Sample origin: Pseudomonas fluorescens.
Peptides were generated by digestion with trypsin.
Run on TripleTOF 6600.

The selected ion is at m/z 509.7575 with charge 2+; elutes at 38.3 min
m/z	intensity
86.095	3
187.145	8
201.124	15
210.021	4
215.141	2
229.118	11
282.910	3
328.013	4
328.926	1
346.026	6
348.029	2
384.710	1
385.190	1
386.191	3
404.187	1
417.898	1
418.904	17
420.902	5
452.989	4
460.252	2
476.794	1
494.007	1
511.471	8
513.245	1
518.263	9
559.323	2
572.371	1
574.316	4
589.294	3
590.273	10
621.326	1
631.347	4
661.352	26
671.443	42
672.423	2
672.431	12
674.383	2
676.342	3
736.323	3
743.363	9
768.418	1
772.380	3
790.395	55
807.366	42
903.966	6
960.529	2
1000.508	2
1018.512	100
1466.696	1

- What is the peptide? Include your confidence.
  1) DLESGQLEK: 99%

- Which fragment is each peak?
  precursor at 1018.512, y7 at 790.395, y6 at 661.352, a2 at 201.124, b2 at 229.118, b7 at 743.363, y5 at 574.316, L/I immonium at 86.095, y7-H2O at 772.380

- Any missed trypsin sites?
  Missed cleavages: none.